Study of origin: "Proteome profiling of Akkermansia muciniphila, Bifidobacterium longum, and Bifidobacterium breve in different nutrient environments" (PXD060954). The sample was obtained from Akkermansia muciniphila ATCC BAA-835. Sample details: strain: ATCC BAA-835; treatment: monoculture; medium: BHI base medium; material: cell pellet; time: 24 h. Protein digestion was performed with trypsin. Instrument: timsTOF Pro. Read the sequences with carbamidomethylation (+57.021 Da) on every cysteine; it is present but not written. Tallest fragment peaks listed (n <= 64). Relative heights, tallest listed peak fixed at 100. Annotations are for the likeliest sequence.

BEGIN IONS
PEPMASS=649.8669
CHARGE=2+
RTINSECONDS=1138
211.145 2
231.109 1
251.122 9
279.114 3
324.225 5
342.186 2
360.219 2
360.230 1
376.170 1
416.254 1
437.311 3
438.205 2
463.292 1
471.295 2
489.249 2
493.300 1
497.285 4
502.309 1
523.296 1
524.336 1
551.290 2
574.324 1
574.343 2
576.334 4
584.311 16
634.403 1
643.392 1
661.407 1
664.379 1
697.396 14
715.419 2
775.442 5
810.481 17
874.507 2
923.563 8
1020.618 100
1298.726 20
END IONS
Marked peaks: 360.219 -> y3 +NVK, 497.285 -> y4 +H, 584.311 -> y5 +S, 697.396 -> y6 +L, 810.481 -> y7 +L, 923.563 -> y8 +L, 1020.618 -> y9 +P, 576.334 -> y10++ +M, 279.114 -> b2 +FM, 376.170 -> b3 +P, 489.249 -> b4 +L, 715.419 -> b6 +LL, 502.309 -> y9-NH3++, 251.122 -> a2, 1298.726 -> precursor, 211.145 -> internal PL, 324.225 -> internal PLL, 342.186 -> internal MPL, 437.311 -> internal PLLL, 438.205 -> internal SHNV
ID: FMPLLLSHNVK
Conf.: 0.99
Mods: none; Theoretical neutral mass: 1297.7217 Da; Precursor mass error: -1.9 ppm; Bond coverage: 8 of 10; Protein: Verru_Chthon cassette protein A (Amuc_0172, B2ULX2); Residues: 492-502; Organism: Akkermansia muciniphila